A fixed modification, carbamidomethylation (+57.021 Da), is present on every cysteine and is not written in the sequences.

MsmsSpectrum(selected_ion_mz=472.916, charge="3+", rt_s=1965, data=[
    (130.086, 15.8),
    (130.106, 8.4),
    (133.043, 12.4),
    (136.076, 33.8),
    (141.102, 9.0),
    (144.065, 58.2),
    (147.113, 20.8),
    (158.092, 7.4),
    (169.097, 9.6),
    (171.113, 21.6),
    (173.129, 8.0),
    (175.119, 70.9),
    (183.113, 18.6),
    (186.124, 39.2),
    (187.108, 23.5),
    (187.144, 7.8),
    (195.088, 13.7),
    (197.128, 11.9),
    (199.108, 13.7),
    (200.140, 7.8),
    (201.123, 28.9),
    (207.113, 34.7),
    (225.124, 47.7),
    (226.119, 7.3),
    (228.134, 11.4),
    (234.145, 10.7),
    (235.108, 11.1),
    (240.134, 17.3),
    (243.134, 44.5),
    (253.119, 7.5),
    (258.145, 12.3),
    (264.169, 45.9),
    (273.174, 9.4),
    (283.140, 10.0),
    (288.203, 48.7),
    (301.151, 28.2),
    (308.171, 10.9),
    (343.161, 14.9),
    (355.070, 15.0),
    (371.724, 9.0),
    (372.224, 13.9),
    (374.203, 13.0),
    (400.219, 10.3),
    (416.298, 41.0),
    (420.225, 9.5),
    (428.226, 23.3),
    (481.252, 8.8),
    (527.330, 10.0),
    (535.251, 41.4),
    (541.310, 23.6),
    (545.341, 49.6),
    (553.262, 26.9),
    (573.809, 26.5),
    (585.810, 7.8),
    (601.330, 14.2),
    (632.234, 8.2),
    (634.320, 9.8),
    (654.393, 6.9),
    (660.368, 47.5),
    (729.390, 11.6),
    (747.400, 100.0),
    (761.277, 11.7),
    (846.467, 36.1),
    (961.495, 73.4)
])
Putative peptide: [Acetyl]-EVGKDVSDEKLR
Est. probability: 99%
Lower-ranked matches: none
Mods: acetylation on the N-terminus
Formula: C59H101N17O23
Theoretical neutral mass: 1415.7256 Da
Matched intensity: 61%
Protein: Citrate synthase, mitochondrial (CS, O75390)
Taxon: Homo sapiens
Precursor neutral mass: 1415.726 Da
Order not shown by the fragments: E1-V2, G3-K4
Interpreted peaks: 747.400 (y6), 961.495 (y8), 175.119 (y1), 144.065 (a1), 545.341 (y4), 288.203 (y2), 660.368 (y5), 264.169 (y4-H2O²⁺), 243.134 (a2), 416.298 (y3), 186.124 (int. GK), 846.467 (y7), 301.151 (int. GKD), 553.262 (b5-H2O), 573.809 (y10²⁺), 187.108 (int. VS), 240.134 (int. EK-H2O), 374.203 (y6²⁺), 258.145 (int. EK), 729.390 (y6-H2O), 400.219 (int. VGKD), 527.330 (y4-H2O), 169.097 (int. VS-H2O), 273.174 (y4²⁺), 481.252 (y8²⁺), 200.140 (y3-NH3²⁺), 253.119 (b2-H2O), 158.092 (y1-NH3)

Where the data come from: Material from Homo sapiens was analysed. Sample conditions: clinical group: histologically normal; time: fetal; material: ovary; extract: SDS-PAGE gel protein fractionation; method: gel fractionation, LTQ Orbitrap Velos; fraction: 15. The peptides result from digestion with trypsin. MS/MS fragmentation: HCD.